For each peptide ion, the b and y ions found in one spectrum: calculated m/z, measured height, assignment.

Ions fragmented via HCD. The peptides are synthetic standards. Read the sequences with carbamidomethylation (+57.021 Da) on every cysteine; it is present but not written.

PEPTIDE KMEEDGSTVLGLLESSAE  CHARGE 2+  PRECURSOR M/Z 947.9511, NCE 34
148.060  1000 y1
219.098  798 y2
306.130  204 y3
389.185  104 b3
393.162  261 y4
489.216  123 b9²⁺
522.204  119 y5
545.758  101 b10²⁺
574.269  319 b11²⁺
630.811  225 b12²⁺
633.255  203 b5
635.288  115 y6
687.353  58 b13²⁺
690.276  111 b6
777.308  95 b7
878.356  261 b8
977.424  607 b9
1090.509  458 b10
1147.530  998 b11
1260.614  656 b12
1373.698  154 b13

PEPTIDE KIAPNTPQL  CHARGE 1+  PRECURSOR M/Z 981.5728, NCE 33
313.223  118 b3
357.213  1000 y3
458.261  223 y4
524.319  52 b5
625.367  258 b6
669.357  561 y6
722.420  62 b7
740.394  248 y7

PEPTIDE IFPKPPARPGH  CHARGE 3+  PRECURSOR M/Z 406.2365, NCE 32
156.077  47 y1
261.160  52 b2
310.151  30 y3
317.675  242 y6²⁺
366.201  1000 y7²⁺
430.248  41 y8²⁺
478.775  16 y9²⁺
537.289  47 y5
634.342  540 y6
731.395  831 y7
859.490  33 y8

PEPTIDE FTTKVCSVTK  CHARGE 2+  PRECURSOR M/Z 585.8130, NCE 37
147.113  1000 y1
248.160  419 y2
249.123  141 b2
411.231  100 y7²⁺
434.261  91 y4
512.279  105 y9²⁺
594.292  267 y5
693.360  536 y6
821.455  139 y7
922.503  270 y8

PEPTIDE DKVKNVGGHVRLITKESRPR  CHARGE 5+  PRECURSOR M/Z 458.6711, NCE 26
175.119  22 y1
244.129  64 b2
258.152  411 y6³⁺
258.156  411 y4²⁺
293.171  45 b5²⁺
342.706  66 b6²⁺
343.198  57 b3
371.216  13 b7²⁺
397.563  8 b11³⁺
437.249  10 y7²⁺
452.281  69 y11³⁺
471.293  41 b4
497.967  41 y12³⁺
515.305  13 y4
516.974  213 y13³⁺
535.981  1000 y14³⁺
549.334  20 b15³⁺
550.333  37 y9²⁺
569.004  219 y15³⁺
585.336  30 b5
592.348  143 b16³⁺
607.018  217 y16³⁺
649.717  26 y17³⁺

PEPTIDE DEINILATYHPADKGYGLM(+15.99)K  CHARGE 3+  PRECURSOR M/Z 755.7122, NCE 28
147.113  31 y1
245.077  720 b2
294.148  68 y2
358.161  205 b3
464.254  27 y4
472.204  333 b4
548.279  76 y10²⁺
585.288  193 b5
616.808  130 y11²⁺
684.339  43 y6
698.340  111 y12²⁺
748.864  196 y13²⁺
784.382  574 y14²⁺
812.433  81 y7
840.924  1000 y15²⁺
870.457  25 b8
897.466  333 y16²⁺
954.488  695 y17²⁺
998.498  38 y9
1011.030  193 y18²⁺
1033.520  36 b9
1095.550  217 y10
1232.609  31 y11

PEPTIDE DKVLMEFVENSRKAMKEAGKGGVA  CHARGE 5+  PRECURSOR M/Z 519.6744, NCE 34
189.123  108 y2
216.134  12 y5²⁺
244.129  137 b2
280.164  37 y7²⁺
303.166  21 y4
340.183  35 y11³⁺
343.198  199 b3
344.685  19 y8²⁺
358.686  29 b6²⁺
408.732  108 y9²⁺
431.261  38 y5
456.282  667 b4
463.926  13 y14³⁺
474.253  97 y10²⁺
488.283  130 y6
501.940  139 y15³⁺
509.771  24 y11²⁺
544.954  704 y16³⁺
559.320  211 y7
577.977  1000 y17³⁺
587.322  355 b5
603.297  43 b10²⁺
627.000  843 y18³⁺
670.014  346 y19³⁺
688.362  179 y8
695.385  46 y14²⁺
713.694  49 y20³⁺
716.365  224 b6
752.407  143 y15²⁺
788.911  25 b13²⁺
816.457  68 y9
816.928  212 y16²⁺
863.433  51 b7
866.462  101 y17²⁺
947.498  24 y10

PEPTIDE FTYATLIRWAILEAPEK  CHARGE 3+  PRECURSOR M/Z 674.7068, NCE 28
147.113  57 y1
249.123  234 b2
373.208  115 y3
412.187  24 b3
444.245  76 y4
573.288  45 y5
606.840  37 y10²⁺
663.382  77 y11²⁺
686.372  78 y6
719.924  126 y12²⁺
770.448  372 y13²⁺
799.456  70 y7
805.967  414 y14²⁺
887.499  1000 y15²⁺
938.022  281 y16²⁺
1152.620  32 b9

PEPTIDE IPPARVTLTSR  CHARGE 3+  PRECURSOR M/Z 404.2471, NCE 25
175.119  6 y1
211.144  39 b2
262.151  1 y2
363.199  6 y3
368.229  2 b7²⁺
416.754  2 y7²⁺
452.272  15 y8²⁺
476.283  3 y4
500.799  1000 y9²⁺
549.325  288 y10²⁺
577.330  2 y5
676.399  5 y6

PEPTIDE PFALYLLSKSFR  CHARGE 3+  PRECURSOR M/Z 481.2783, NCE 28
175.119  67 y1
245.128  189 b2
316.166  103 b3
369.219  110 y6²⁺
409.219  180 y3
425.761  93 y7²⁺
429.250  84 b4
507.293  185 y8²⁺
537.314  158 y4
563.835  261 y9²⁺
592.313  134 b5
599.353  1000 y10²⁺
624.346  470 y5
672.887  758 y11²⁺
705.397  262 b6
737.430  343 y6
850.515  140 y7
1013.578  89 y8